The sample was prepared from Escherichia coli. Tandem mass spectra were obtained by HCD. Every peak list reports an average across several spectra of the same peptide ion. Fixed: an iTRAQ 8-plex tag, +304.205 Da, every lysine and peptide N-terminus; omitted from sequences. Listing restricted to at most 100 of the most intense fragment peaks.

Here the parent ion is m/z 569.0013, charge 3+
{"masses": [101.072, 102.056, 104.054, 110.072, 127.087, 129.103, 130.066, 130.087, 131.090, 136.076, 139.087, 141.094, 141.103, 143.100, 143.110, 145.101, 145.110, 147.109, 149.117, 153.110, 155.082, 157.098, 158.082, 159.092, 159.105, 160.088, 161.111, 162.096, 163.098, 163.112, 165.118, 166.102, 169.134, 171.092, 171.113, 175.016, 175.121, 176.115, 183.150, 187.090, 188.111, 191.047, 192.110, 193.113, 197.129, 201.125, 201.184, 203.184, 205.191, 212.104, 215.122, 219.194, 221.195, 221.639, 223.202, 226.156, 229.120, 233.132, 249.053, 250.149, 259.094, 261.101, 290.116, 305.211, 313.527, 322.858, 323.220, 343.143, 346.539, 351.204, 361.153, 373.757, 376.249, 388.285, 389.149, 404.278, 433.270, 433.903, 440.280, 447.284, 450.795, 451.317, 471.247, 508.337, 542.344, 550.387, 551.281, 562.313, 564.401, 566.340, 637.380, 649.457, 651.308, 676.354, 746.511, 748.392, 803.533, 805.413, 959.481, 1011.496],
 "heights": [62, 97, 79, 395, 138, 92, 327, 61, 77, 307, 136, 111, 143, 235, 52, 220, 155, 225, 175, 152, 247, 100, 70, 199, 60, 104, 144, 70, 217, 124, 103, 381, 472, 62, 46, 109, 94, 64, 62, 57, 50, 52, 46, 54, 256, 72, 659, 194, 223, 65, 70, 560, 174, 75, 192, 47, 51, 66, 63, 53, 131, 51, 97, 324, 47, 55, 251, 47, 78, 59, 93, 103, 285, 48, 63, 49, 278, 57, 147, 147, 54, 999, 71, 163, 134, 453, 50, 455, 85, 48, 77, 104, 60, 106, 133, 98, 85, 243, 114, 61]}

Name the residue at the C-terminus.
Lysine (K)

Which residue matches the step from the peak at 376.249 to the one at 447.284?
Gap 71.035: alanine (A), residue mass 71.037.

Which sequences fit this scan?
AADWGPGPVVK
Confidence: very strong

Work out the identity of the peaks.
Imm-W (159.09) | internal-GPG (212.10) | cleaved tag (305.21) | internal-PGPV (351.20) | y4^2 (373.76) | b1 (376.25) | b2 (447.28) | y6^2 (450.80) | y1 (451.32) | y2 (550.39) | b3 (562.31) | y3 (649.46) | y4 (746.51) | b4 (748.39) | y5 (803.53) | b5 (805.41) | b7 (959.48)

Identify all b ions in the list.
b1, b2, b3, b4, b5 and b7.

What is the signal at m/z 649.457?
mz=649.457; ion=y3; description=the last 3 residues (VVK), charge 1+

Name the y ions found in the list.
y1, y2, y3, y4, y5 and y6.

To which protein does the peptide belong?
Thiamine-binding periplasmic protein (thiB, P31550), residues 31 to 41.